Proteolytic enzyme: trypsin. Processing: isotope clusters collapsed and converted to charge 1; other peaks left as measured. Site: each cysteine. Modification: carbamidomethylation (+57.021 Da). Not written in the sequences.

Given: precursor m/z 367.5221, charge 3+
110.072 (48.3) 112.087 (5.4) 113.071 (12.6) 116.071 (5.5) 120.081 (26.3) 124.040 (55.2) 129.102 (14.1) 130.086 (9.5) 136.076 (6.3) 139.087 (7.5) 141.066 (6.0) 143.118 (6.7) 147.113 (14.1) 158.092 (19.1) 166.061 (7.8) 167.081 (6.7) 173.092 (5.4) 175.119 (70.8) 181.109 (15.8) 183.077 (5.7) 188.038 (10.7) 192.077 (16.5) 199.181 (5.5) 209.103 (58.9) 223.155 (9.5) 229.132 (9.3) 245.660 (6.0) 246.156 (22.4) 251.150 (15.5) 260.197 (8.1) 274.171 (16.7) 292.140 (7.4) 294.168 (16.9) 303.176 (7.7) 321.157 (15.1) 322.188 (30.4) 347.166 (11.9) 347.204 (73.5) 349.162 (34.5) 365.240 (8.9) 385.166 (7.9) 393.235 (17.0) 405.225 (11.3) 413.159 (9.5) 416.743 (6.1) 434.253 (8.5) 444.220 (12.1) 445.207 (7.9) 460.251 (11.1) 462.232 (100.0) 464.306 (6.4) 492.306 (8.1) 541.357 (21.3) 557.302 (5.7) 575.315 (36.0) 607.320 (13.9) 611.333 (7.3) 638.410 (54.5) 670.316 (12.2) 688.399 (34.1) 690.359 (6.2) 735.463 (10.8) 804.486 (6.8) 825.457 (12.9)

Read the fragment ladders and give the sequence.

The precursor's neutral mass is 1099.544 Da, given m/z 367.5221 and charge 3+.

For the y series, read from the C-terminus and start from water plus a proton (19.018):
y1 175.119: +156.101 = R
y2 246.156: +71.037 = A
y3 347.204: +101.048 = T
y4 462.232: +115.028 = D
y5 575.315: +113.083 = L/I
y6 688.399: +113.084 = L/I
y7 825.457: +137.058 = H
Subtract the last y ion from the whole peptide (MH+): 275.09 = a gap that could be M(+15.99) + Q

These steps get as far as <275.09>HLLDTAR, leaving the gaps open. L stands for leucine or isoleucine, which have the same mass.

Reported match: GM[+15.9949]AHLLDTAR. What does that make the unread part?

GM[+15.9949]A weighs 275.094, for the gap of 275.09.
Total: 1099.544 Da calculated, 1099.544 Da from the precursor.

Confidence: 99%
Ions assigned: y(1) = 175.119 | y(2) = 246.156 | y(3) = 347.204 | y(4) = 462.232 | y(5) = 575.315 | y(6) = 688.399 | y(7) = 825.457 | b(4) = 413.159 | y(1)-17 = 158.092 | y(2)-17 = 229.132 | y(4)-18 = 444.220 | y(4)-17 = 445.207 | y(5)-18 = 557.302 | b(2)-64 = 141.066 | b(4)-64 = 349.162 | b(7)-64 = 690.359 | a(4) = 385.166 | int AHL = 322.188 | H immonium = 110.072 | R-17 immonium = 112.087